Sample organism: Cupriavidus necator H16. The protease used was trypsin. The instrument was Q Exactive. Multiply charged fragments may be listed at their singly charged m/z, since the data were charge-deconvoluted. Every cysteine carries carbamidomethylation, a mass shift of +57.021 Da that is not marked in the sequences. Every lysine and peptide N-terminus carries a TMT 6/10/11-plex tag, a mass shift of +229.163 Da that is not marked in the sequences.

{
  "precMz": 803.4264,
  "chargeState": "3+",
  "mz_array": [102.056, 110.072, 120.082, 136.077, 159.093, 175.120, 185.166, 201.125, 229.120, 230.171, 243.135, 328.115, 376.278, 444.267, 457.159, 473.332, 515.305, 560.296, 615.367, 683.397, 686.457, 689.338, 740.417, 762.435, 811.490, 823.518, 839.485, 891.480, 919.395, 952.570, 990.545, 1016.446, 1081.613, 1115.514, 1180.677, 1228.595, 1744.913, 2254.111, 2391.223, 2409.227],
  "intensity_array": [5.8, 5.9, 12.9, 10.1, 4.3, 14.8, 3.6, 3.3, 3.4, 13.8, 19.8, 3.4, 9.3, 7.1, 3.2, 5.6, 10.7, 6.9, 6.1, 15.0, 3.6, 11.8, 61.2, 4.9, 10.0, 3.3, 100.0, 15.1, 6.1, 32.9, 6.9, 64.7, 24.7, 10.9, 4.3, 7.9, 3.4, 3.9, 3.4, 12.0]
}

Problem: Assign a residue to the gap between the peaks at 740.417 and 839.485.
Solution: The residue mass of valine (V) is 99.068, which matches the gap of 99.068.

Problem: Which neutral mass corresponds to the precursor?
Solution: 2407.257 Da, the result of (m/z minus 1.00728) times 3.

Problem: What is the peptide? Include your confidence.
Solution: VDAPAGVLEVLVPDDEWQAR
Certainty: very strong

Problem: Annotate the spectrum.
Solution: 175.12 -> y1, 560.30 -> y4, 689.34 -> y5, 919.40 -> y7, 1016.45 -> y8, 1115.51 -> y9, 1228.60 -> y10, 444.27 -> b2, 515.31 -> b3, 683.40 -> b5, 740.42 -> b6, 839.49 -> b7, 952.57 -> b8, 1081.61 -> b9, 1180.68 -> b10, 811.49 -> a7, 201.13 -> EV-28 internal, 229.12 -> EV internal, 243.14 -> LE internal, 328.12 -> PDD internal, 457.16 -> PDDE internal, 102.06 -> imm(E), 159.09 -> imm(W), 230.17 -> tag ion

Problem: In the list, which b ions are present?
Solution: b2, b3, b5, b6, b7, b8, b9 and b10.

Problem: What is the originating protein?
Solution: Phosphogluconate dehydratase (edd2, Q0JY25), residues 548 to 567.

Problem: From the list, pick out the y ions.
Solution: y1, y4, y5, y7, y8, y9 and y10.